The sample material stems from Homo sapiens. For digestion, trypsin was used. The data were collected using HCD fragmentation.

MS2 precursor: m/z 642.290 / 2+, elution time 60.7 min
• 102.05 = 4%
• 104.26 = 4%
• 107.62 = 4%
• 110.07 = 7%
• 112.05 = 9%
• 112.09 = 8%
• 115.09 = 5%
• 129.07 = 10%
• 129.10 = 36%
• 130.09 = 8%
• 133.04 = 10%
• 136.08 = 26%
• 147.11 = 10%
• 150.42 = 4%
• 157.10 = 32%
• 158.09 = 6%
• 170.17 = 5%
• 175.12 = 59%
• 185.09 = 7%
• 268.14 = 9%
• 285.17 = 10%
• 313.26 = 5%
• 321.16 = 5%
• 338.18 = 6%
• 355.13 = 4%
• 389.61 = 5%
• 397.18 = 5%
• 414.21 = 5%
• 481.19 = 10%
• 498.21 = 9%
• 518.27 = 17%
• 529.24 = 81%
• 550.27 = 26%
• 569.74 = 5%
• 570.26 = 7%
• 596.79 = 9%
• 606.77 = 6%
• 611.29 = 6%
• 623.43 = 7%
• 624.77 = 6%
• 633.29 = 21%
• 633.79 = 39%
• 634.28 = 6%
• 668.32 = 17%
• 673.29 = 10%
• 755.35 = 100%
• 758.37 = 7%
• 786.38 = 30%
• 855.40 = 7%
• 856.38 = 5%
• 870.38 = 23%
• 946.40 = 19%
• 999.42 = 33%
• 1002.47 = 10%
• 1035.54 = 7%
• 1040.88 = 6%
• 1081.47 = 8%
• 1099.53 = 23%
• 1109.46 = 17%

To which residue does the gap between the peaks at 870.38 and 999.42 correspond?
Spacing 129.04 -> glutamate (E), residue mass 129.04.

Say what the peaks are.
{"175.12": "y1 +R", "338.18": "y2 +Y", "498.21": "y3 +C(+57.02)", "611.29": "y4 +I", "668.32": "y5 +G", "755.35": "y6 +S", "870.38": "y7 +D", "999.42": "y8 +E", "606.77": "y10^2 +GR", "129.07": "b2 +AG", "285.17": "b3 +R", "414.21": "b4 +E", "529.24": "b5 +D", "673.29": "b7 +SG", "786.38": "b8 +I", "946.40": "b9 +C(+57.02)", "1109.46": "b10 +Y", "158.09": "y1-NH3", "321.16": "y2-NH3", "481.19": "y3-NH3", "569.74": "y9-NH3^2", "268.14": "b3-NH3", "397.18": "b4-NH3", "1081.47": "a10", "633.29": "parent-H2O^2", "633.79": "parent-NH3^2", "102.05": "imm E", "112.09": "imm R-NH3", "133.04": "imm C(cam)", "136.08": "imm Y"}

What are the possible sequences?
AGREDSGIC(+57.02)YR
Est. probability: 99%

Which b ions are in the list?
b2, b3, b4, b5, b7, b8, b9 and b10.

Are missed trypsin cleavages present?
The count is 1, after R3.